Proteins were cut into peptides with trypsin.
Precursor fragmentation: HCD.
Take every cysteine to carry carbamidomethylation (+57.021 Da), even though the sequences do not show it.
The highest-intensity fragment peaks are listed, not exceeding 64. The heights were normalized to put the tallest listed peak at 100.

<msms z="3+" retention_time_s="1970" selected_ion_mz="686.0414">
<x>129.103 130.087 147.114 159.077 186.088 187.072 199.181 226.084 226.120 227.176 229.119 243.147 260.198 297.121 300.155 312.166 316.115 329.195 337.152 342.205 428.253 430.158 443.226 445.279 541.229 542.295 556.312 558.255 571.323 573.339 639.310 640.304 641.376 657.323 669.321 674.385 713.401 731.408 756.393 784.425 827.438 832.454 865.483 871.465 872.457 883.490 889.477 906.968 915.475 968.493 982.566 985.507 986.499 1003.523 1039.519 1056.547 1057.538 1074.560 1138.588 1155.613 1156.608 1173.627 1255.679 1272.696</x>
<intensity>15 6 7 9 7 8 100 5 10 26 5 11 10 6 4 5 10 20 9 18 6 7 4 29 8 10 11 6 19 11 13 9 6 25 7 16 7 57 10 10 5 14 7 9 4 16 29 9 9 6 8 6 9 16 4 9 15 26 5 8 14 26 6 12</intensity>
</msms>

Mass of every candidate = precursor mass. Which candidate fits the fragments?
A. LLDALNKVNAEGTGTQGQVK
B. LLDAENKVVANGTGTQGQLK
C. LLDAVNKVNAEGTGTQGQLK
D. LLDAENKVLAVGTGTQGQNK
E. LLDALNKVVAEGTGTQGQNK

The answer is B, LLDAENKVVANGTGTQGQLK. A count of matched b and y ions gives 4 for A, 18 for B, 11 for C, 8 for D and 4 for E.

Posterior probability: 99%
Explained peaks:
* 147.114 = y_1+
* 260.198 = y_2+
* 445.279 = y_4+
* 573.339 = y_5+
* 674.385 = y_6+
* 731.408 = y_7+
* 832.454 = y_8+
* 889.477 = y_9+
* 1003.523 = y_10+
* 1074.560 = y_11+
* 1173.627 = y_12+
* 1272.696 = y_13+
* 915.475 = y_18++
* 227.176 = b_2+
* 342.205 = b_3+
* 784.425 = b_7+
* 883.490 = b_8+
* 982.566 = b_9+
* 129.103 = y_1-H2O+
* 130.087 = y_1-NH3+
* 428.253 = y_4-NH3+
* 556.312 = y_5-NH3+
* 713.401 = y_7-H2O+
* 871.465 = y_9-H2O+
* 872.457 = y_9-NH3+
* 985.507 = y_10-H2O+
* 986.499 = y_10-NH3+
* 1056.547 = y_11-H2O+
* 1057.538 = y_11-NH3+
* 1155.613 = y_12-H2O+
* 1156.608 = y_12-NH3+
* 1255.679 = y_13-NH3+
* 906.968 = y_18-NH3++
* 865.483 = b_8-H2O+
* 199.181 = a_2+
* 159.077 = internal GT
* 186.088 = internal AN
* 187.072 = internal DA
* 229.119 = internal LD
* 243.147 = internal NK
* 300.155 = internal LDA
* 316.115 = internal DAE
* 430.158 = internal DAEN
* 443.226 = internal AENK